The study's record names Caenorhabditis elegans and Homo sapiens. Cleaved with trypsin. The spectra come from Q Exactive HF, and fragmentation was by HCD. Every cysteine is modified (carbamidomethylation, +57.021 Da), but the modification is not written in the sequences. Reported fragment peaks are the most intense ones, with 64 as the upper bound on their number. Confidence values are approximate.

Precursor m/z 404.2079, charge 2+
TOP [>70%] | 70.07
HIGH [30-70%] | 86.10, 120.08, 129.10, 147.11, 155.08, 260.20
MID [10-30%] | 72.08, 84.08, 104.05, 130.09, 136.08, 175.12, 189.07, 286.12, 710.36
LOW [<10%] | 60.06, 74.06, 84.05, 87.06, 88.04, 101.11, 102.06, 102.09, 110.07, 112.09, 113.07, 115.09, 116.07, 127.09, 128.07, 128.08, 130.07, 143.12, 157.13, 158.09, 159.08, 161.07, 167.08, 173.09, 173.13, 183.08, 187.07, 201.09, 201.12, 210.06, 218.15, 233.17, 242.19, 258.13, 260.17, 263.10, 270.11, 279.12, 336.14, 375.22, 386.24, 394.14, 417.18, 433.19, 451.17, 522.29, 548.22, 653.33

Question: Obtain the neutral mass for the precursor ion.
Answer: 806.401 Da, which is the difference m/z − 1.00728 multiplied by 2.

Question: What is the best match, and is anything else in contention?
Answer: {"PGMFDLK": "99%"}

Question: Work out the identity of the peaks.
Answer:
P immonium	70.07
K-NH3 immonium	84.08
L/I immonium	86.10
D immonium	88.04
K immonium	101.11
M immonium	104.05
F immonium	120.08
a2	127.09
y1-H2O	129.10
y1-NH3	130.09
y1	147.11
b2	155.08
internal-GM-CO	161.07
internal-GM	189.07
y2-H2O	242.19
a3	258.13
y2	260.20
internal-FD	263.10
internal-MF	279.12
b3	286.12
internal-GMF	336.14
y3	375.22
internal-MFD	394.14
b4	433.19
internal-GMFD	451.17
y4	522.29
b5	548.22
y5	653.33
y6	710.36

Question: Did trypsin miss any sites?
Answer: Zero missed sites.

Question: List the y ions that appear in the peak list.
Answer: y1, y2, y3, y4, y5 and y6.

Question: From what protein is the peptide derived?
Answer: Acyl-CoA-binding protein homolog 1 (acbp-1, O01805, Caenorhabditis elegans), residues 44 to 50.